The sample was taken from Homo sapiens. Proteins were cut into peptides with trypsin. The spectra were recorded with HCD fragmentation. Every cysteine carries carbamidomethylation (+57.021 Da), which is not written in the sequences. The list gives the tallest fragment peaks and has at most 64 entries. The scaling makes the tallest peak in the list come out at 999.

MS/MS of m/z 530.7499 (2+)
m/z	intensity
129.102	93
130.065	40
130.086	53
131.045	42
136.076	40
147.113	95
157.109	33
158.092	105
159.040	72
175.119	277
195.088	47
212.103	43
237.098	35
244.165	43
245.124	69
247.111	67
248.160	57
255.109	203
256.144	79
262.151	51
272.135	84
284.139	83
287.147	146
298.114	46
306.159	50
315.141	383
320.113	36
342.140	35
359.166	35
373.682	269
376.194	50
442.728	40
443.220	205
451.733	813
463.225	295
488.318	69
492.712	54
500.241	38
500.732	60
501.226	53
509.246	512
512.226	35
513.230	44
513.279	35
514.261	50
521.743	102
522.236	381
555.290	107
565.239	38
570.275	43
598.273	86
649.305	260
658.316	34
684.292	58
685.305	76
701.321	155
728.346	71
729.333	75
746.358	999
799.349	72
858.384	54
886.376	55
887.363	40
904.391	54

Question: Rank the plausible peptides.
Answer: [+43.0058]-DRPWSNSR, 99%

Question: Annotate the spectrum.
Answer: 131.045 [a(1)]; 157.109 [y(1)-18]; 158.092 [y(1)-17]; 159.040 [b(1)]; 175.119 [y(1)]; 245.124 [y(2)-17]; 256.144 [internal-PW-28]; 262.151 [y(2)]; 284.139 [internal-PW]; 287.147 [a(2)]; 298.114 [b(2)-17]; 315.141 [b(2)]; 359.166 [y(3)-17]; 373.682 [y(6)^2]; 376.194 [y(3)]; 442.728 [y(7)-18^2]; 443.220 [y(7)-17^2]; 451.733 [y(7)^2]; 463.225 [y(4)]; 521.743 [precursor-18^2]; 522.236 [precursor-17^2]; 570.275 [a(4)]; 598.273 [b(4)]; 649.305 [y(5)]; 685.305 [b(5)]; 728.346 [y(6)-18]; 729.333 [y(6)-17]; 746.358 [y(6)]; 799.349 [b(6)]; 858.384 [a(7)]; 886.376 [b(7)]

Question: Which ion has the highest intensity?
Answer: The ion y(6) accounts for m/z 746.358: the last 6 residues (PWSNSR), charge 1+.

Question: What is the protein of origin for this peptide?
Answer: CDC42 small effector protein 1 (CDC42SE1, Q9NRR8), residues 70 to 77.

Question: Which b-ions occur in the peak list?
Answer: b1, b2, b4, b5, b6 and b7.

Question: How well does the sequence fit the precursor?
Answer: m/z calculated: 530.7496. Resulting error: +0.6 ppm.